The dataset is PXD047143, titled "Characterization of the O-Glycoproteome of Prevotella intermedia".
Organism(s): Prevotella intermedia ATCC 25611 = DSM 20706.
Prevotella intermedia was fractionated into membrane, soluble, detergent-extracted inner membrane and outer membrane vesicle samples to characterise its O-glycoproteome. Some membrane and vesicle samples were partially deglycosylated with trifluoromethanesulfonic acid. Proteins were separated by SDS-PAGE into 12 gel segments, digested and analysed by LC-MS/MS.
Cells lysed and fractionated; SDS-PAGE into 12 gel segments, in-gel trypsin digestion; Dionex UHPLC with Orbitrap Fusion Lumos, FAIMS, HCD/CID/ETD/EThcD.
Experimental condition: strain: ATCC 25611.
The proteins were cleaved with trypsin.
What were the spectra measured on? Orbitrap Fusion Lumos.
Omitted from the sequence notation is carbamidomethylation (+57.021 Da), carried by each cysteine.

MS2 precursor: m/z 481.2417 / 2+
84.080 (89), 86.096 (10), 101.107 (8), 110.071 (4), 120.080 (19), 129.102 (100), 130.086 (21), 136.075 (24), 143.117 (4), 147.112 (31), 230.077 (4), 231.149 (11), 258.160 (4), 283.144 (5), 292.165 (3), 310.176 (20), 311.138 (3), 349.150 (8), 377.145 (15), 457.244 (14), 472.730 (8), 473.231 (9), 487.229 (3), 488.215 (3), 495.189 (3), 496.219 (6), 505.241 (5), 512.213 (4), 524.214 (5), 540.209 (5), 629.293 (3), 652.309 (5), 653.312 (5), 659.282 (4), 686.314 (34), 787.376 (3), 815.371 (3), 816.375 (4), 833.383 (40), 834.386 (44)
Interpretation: KFGGDFYK
Posterior probability: 99%
PTMs: none | Molecular formula: C47H64N10O12 | Calculated monoisotopic mass: 960.4705 Da | Cleavages seen: 6 of 7 | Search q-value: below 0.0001 | Observed mass: 960.469 Da
Peaks accounted for:
m/z 84.080: immonium K-NH3
m/z 101.107: a1+
m/z 120.080: immonium F
m/z 129.102: y1-H2O+
m/z 130.086: y1-NH3+
m/z 136.075: immonium Y
m/z 147.112: y1+
m/z 230.077: internal GGD
m/z 258.160: b2-H2O+
m/z 283.144: internal FY-CO
m/z 292.165: y2-H2O+
m/z 310.176: y2+
m/z 311.138: internal FY
m/z 377.145: internal FGGD
m/z 457.244: y3+
m/z 472.730: precursor-NH3++
m/z 473.231: precursor-NH3++ M+1
m/z 487.229: b5-H2O+
m/z 488.215: b5-NH3+
m/z 505.241: b5+
m/z 629.293: y5+
m/z 652.309: b6+
m/z 686.314: y6+
m/z 787.376: a7+
m/z 815.371: b7+
m/z 833.383: y7+